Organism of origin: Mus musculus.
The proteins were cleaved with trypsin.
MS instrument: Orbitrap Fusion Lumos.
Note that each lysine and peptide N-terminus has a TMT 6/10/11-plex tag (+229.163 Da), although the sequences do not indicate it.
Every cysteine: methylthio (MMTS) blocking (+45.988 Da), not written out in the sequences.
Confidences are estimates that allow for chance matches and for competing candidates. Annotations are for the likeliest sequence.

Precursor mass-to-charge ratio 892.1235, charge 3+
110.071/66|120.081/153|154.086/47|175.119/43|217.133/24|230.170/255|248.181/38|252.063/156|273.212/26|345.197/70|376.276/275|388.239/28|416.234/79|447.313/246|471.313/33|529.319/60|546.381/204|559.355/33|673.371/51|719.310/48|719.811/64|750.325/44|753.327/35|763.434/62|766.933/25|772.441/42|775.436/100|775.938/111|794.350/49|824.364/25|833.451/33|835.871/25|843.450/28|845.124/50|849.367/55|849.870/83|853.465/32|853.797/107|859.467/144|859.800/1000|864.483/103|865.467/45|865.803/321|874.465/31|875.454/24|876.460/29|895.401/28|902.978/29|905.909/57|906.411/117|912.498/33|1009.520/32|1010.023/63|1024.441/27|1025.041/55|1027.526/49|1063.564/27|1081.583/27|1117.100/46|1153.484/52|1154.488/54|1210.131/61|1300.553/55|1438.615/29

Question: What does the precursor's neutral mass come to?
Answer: Using (m/z − 1.00728) × 3, the mass is 2673.349 Da.

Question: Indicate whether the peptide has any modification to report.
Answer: Yes. To be listed: phosphorylation on T8.

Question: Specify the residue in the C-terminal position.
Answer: Arginine (R)

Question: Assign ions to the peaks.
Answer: 175.119 = y1 | 559.355 = y5 | 1063.564 = y9 | 775.436 = y11 2+ | 345.197 = b1 | 416.234 = b2 | 529.319 = b3 | 673.371 = b5 | 772.441 = b6 | 874.465 = y13-H3PO4 2+ | 902.978 = y14-H3PO4 2+ | 912.498 = b8-H3PO4 | 1027.526 = b9-H3PO4 | 1009.520 = b15-H3PO4 2+ | 388.239 = a2 | 859.467 = p-H3PO4 3+ | 230.170 = whole tag | 775.938 = y11 2+ isotope | 1010.023 = b15-H3PO4 2+ isotope

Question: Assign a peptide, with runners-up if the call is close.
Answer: {"DAISGVGT[+79.9663]DEKCLIEILASR": 0.99}

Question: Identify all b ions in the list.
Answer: b1, b2, b3, b5 and b6.

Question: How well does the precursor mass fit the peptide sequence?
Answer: Calculated m/z 892.1248 implies an error of -1.4 ppm.

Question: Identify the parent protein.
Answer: Annexin A6 (Anxa6, P14824), residues 103 to 122 (other genes whose proteins hold it: 1).